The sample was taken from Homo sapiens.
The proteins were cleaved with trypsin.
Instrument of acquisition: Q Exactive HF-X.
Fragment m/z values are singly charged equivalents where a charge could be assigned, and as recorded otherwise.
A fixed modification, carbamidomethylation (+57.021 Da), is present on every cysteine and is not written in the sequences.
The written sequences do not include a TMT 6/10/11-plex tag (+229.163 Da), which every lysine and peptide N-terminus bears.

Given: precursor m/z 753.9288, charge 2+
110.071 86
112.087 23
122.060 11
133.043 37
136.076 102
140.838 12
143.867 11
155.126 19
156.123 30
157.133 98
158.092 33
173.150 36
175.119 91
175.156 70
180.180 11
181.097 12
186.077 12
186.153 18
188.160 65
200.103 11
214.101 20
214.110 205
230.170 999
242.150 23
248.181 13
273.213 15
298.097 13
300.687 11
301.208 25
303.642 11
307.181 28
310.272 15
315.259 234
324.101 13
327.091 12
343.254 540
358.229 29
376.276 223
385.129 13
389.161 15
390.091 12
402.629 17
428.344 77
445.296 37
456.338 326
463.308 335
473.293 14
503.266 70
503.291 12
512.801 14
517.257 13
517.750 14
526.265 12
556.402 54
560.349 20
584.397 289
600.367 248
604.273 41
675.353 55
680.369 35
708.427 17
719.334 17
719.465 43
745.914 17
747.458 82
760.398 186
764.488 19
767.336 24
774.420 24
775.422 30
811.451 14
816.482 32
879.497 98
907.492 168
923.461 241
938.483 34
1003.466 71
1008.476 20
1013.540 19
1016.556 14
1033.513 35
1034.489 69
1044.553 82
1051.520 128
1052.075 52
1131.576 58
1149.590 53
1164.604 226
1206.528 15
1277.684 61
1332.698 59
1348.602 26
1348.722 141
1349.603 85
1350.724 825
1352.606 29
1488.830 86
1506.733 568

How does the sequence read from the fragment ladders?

The precursor has m/z 753.9288 and charge 2+, which gives a neutral mass of 1505.843 Da.

The y series is read from the C-terminus and starts from water plus a proton (19.018):
y1 376.276: +357.258 = K(+229.16)
y2 463.308: +87.032 = S
y3 600.367: +137.059 = H
y4 760.398: +160.031 = C(+57.02)
y5 923.461: +163.063 = Y
y6 1051.520: +128.059 = Q
y7 1164.604: +113.084 = L/I
From the end of the y ladder to the whole peptide (MH+): 342.25 = L/I with the terminal +229.16

Stepping through the b ions from the N-terminus, beginning from a proton (1.007):
b1 343.254: +342.247 = L/I with the terminal +229.16
b2 456.338: +113.084 = L/I
b3 584.397: +128.059 = Q
b4 747.458: +163.061 = Y
b5 907.492: +160.034 = C(+57.02)
b6 1044.553: +137.061 = H
b7 1131.576: +87.023 = S
From the final b ion to the full peptide (MH+, water subtracted): 357.26 = K(+229.16)

The match is LIQYCHSK (calculated mass 1505.843 Da). The masses do not tell L from I, so that choice is not read from the ladders.

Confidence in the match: secure
Assigned peaks: 110.07 (imm. H), 133.04 (imm. C(cam)), 136.08 (imm. Y), 230.17 (tag ion), 242.15 (internal-IQ), 298.10 (internal-CH), 315.26 (a1), 324.10 (internal-YC), 343.25 (b1), 376.28 (y1), 385.13 (internal-CHS), 428.34 (a2), 445.30 (y2-H2O), 456.34 (b2), 463.31 (y2), 517.26 (y6-H2O++), 517.75 (y6-NH3++), 526.27 (y6++), 556.40 (a3), 584.40 (b3), 600.37 (y3), 719.47 (a4), 747.46 (b4), 760.40 (y4), 879.50 (a5), 907.49 (b5), 923.46 (y5), 1016.56 (a6), 1033.51 (y6-H2O), 1034.49 (y6-NH3), 1044.55 (b6), 1051.52 (y6), 1131.58 (b7), 1164.60 (y7)